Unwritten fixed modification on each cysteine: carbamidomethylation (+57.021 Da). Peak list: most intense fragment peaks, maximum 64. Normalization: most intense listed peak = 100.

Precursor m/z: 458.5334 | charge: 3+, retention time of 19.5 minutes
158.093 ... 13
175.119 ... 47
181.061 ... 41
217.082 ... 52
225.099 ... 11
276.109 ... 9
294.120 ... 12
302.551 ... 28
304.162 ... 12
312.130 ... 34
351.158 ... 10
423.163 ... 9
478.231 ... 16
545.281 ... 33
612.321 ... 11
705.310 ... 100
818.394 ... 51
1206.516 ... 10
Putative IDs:
  DESSHICANGQR (confidence 90%)
PTMs: only the fixed ones | Calculated mass: 1372.5790 Da | Backbone bonds with an ion: 5 of 11 | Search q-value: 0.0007 | Protein match: Uncharacterized protein (KK1_013926, A0A151SUP1) | Species: Cajanus cajan
Peak annotations:
ion	m/z
y1-NH3	158.093
y1	175.119
a2	217.082
internal-SH	225.099
internal-SSH-H2O	294.120
internal-SSH	312.130
y8(2+)	478.231
y5	545.281
y6	705.310
y7	818.394

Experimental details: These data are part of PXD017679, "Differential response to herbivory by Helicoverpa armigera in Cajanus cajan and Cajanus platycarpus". Sample species: Cajanus cajan. Sample details: material: leaf. The peptides result from digestion with trypsin. Instrument used: Q Exactive HF.